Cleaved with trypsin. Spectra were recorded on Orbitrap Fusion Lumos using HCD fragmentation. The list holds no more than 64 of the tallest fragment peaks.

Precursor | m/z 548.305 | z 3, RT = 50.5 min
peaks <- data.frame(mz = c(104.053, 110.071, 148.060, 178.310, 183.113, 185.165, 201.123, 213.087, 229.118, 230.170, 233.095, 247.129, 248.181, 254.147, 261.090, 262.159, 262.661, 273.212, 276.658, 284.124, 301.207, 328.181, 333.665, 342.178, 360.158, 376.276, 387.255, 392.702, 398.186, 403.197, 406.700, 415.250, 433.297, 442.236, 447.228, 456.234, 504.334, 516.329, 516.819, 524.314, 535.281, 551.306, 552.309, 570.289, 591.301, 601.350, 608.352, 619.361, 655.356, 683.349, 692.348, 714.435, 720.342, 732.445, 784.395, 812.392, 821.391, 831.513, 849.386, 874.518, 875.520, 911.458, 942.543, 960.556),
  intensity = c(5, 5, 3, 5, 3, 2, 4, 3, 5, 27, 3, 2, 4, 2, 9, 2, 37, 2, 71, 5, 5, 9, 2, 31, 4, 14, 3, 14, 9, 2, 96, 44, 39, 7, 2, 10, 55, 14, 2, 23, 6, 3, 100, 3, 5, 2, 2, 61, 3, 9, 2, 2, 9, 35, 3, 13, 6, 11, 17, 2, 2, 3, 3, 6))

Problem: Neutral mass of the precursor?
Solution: The m/z less the proton mass (1.00728), all multiplied by 3, is 1641.893 Da.

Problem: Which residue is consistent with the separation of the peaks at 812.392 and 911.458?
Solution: The spacing comes out at 99.066. That corresponds to valine (V), residue mass 99.068.

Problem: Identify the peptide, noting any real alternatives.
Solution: [+229.1629]-ANHMEVLDAGK[+229.1629]
ID confidence: almost certain

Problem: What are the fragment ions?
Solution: 376.276 y1, 433.297 y2, 504.334 y3, 619.361 y4, 732.445 y5, 831.513 y6, 960.556 y7, 301.207 b1, 415.250 b2, 552.309 b3, 276.658 b3++, 683.349 b4, 342.178 b4++, 812.392 b5, 406.700 b5++, 911.458 b6, 456.234 b6++, 570.289 b8++, 601.350 y4-H2O, 714.435 y5-H2O, 942.543 y7-H2O, 535.281 b3-NH3, 333.665 b4-NH3++, 398.186 b5-NH3++, 447.228 b6-H2O++, 273.212 a1, 387.255 a2, 524.314 a3, 655.356 a4, 784.395 a5, 201.123 internal EV-CO, 229.118 internal EV, 233.095 internal ME-CO, 261.090 internal ME, 360.158 internal MEV, 104.053 imm. M, 110.071 imm. H, 230.170 cleaved tag

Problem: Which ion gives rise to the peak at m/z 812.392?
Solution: m/z 812.392 represents b5, namely the first 5 residues (ANHME), charge 1+.

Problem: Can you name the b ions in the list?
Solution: b1, b2, b3, b4, b5, b6 and b8.

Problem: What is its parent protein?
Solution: Purine nucleoside phosphorylase (Pnp, P23492), residues 255 to 265.